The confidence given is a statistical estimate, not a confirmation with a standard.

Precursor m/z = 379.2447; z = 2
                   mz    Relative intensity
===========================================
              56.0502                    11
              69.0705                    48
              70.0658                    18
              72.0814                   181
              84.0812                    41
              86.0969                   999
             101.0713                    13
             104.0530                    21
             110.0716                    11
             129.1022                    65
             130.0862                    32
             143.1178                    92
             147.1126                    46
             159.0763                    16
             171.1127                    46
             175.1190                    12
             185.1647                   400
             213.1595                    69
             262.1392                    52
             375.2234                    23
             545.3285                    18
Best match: IVAVIDK - 95%
PTMs: none
Error: +0.4 ppm
Explained intensity: 93%
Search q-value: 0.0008
From protein: Zinc-binding dehydrogenase family protein (BG04_3198, A0A0B6AGS4)
Residues: 321-327
Organism: Priestia megaterium
Stretches of unproven order: I1-V2, A3-V4
Labelled peaks:
147.1126,y1+
262.1392,y2+
375.2234,y3+
545.3285,y5+
213.1595,b2+
129.1022,y1-H2O+
130.0862,y1-NH3+
185.1647,a2+
143.1178,int(VA-CO)
171.1127,int(VA)
72.0814,immonium V
84.0812,immonium K-NH3
86.0969,immonium L/I

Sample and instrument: The material is from Priestia megaterium NBRC 15308 = ATCC 14581. The sample: strain: NBRC 15308 (ATCC 14581). Digestion: trypsin. The instrument in this experiment was Q Exactive.